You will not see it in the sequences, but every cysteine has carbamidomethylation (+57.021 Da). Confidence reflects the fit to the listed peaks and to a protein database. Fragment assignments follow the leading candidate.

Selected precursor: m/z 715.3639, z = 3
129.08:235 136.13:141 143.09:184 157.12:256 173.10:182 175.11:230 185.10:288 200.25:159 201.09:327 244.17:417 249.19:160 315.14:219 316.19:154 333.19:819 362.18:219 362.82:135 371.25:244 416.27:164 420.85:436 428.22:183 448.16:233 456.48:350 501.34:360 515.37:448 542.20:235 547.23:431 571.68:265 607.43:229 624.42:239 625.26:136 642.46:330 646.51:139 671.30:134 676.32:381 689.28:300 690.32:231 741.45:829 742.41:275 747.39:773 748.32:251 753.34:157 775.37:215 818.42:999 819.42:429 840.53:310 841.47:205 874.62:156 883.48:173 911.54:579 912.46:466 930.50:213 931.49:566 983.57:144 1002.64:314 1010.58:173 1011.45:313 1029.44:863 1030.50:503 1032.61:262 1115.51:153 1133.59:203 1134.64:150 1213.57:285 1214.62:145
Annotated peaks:
y1: 175.11
y3: 333.19
y4: 448.16
y5: 547.23
y6: 676.32
y7: 747.39
y8: 818.42
y9: 931.49
y10: 1002.64
y11: 1115.51
b2: 201.09
b5: 542.20
b6: 689.28
b9: 930.50
b10: 1029.44
b10++: 515.37
b11++: 571.68
b12: 1213.57
b12++: 607.43
y1-H2O: 157.12
y3-H2O: 315.14
b6-H2O: 671.30
a2: 173.10
y7 isotope: 748.32
y8 isotope: 819.42
b10 isotope: 1030.50
Call: EAFGHFPSGVIAIAAEVDGTR
Reliability: 99%
Alternatives: n/a
Calculated monoisotopic mass: 2143.0698 Da; Precursor mass error: +0.0 ppm; Intensity explained: 51%; Bond coverage: 14 of 20; Source protein: NADH-fmn oxidoreductase (MSMEG_0415, A0QPJ0); Protein positions: 13-33; Species: Mycolicibacterium smegmatis

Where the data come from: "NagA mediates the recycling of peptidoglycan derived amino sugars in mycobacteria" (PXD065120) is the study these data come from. The sample analysed here came from Mycolicibacterium smegmatis. The sample: material: whole cells; medium: Middlebrook 7H9; time: mid-exponential phase (OD600 0.8); genotype: wild type. Protein cleavage by trypsin. The experiment used Orbitrap Fusion as its mass spectrometer. Fragment masses are of low resolution, good to about 0.5 m/z.